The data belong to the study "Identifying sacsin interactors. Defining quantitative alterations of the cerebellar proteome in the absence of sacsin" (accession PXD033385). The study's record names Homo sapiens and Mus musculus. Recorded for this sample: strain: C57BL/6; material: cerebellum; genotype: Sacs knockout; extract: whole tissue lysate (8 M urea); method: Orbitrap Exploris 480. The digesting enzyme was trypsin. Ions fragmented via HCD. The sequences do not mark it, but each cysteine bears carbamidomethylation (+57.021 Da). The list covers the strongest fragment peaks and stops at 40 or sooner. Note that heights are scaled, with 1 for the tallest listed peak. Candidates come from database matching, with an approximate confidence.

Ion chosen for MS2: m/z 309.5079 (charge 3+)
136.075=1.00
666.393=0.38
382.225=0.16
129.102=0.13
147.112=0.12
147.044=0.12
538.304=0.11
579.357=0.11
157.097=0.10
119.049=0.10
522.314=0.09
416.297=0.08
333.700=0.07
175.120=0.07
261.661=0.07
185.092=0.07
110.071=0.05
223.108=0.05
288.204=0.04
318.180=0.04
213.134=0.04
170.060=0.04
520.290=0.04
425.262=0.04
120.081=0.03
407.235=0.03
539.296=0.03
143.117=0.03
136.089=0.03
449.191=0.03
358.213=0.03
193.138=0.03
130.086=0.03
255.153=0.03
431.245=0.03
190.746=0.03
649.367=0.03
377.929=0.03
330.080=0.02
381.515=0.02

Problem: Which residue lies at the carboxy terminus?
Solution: That is lysine (K).

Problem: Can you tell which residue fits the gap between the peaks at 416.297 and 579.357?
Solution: The match is tyrosine (Y): gap 163.060, residue mass 163.063.

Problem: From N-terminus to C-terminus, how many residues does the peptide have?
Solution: The peptide has 7 residues.

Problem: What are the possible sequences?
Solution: YPSYIRK
Confidence: 0.99

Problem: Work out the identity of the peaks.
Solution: imm(Y) 136.075 | y(5) 666.393 | y(6)++ 382.225 | y(1)-H2O 129.102 | y(1) 147.112 | y(4) 579.357 | PS-CO internal 157.097 | y(3) 416.297 | y(5)++ 333.700 | PS internal 185.092 | SYIR internal 520.290 | y(1)-NH3 130.086 | y(6)+++ 255.153 | y(5)-NH3 649.367